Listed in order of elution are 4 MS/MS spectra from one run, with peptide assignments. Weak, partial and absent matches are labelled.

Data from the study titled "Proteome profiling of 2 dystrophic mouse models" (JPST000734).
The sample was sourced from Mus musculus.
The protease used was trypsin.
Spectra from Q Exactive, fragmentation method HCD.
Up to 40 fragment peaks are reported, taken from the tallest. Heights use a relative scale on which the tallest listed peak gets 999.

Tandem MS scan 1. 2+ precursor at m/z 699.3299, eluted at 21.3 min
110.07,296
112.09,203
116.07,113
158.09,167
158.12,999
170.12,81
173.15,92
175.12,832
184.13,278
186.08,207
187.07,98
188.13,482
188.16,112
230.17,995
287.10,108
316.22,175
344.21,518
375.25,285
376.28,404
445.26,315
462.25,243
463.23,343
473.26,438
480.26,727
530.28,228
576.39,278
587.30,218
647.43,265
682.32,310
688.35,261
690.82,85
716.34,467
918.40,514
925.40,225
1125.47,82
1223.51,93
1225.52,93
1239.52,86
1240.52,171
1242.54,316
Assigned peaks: no ion series assigned
Best candidate: no peptide assigned
Observed mass: 1396.645 Da

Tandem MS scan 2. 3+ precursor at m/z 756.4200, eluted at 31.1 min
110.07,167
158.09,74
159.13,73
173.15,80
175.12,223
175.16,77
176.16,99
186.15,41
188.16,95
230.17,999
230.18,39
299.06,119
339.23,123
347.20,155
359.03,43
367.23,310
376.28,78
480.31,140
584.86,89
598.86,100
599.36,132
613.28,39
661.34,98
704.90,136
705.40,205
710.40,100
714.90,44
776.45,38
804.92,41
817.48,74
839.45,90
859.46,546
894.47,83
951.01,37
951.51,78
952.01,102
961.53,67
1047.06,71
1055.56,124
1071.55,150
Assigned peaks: y(1) +R at 175.12; y(3) +AT at 347.20; y(8) at 859.46; y(10) +PD at 1071.55; y(11)^2+ +K[+229.1629] at 714.90; y(14)^2+ +TEE at 894.47; y(15)^2+ +L at 951.01; b(1) +[+229.1629]-H at 367.23; b(2) +L at 480.31; b(4) +TE at 710.40; b(5) +E at 839.45; b(6)^2+ +K[+229.1629] at 598.86; b(8)^2+ +PD at 704.90; b(15)^2+ at 1047.06; y(1)-17 at 158.09; b(13)-18^2+ at 952.01; a(1) at 339.23; immonium H at 110.07; cleaved tag at 230.17; b(6)^2+ 13C at 599.36; b(8)^2+ 13C at 705.40; y(15)^2+ 13C at 951.51
Best candidate: [+229.1629]-HLTEEK[+229.1629]PDGLVNEATR
Assignment confidence: 0.99
Mods: a TMT 6/10/11-plex tag on the N-terminus and a TMT 6/10/11-plex tag on K6; Intensity explained: 76%; Observed mass: 2266.238 Da

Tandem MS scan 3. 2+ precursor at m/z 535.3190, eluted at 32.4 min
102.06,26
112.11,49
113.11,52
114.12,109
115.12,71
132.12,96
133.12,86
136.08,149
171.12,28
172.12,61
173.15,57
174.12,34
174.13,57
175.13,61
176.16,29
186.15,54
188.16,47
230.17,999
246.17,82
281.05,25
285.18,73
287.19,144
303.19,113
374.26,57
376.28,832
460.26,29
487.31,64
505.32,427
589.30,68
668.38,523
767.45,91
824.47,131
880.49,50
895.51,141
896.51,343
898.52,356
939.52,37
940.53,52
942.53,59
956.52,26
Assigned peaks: no ion series assigned
Best candidate: unidentified
Observed mass: 1068.623 Da

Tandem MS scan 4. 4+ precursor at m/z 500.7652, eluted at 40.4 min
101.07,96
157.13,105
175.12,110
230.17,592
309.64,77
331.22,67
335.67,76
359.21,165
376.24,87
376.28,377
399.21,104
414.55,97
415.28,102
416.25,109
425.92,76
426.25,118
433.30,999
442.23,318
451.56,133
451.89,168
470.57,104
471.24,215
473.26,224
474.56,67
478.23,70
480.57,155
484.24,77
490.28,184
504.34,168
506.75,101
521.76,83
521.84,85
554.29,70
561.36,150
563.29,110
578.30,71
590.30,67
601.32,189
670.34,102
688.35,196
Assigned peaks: no ion series assigned
Best candidate: unidentified
Observed mass: 1999.032 Da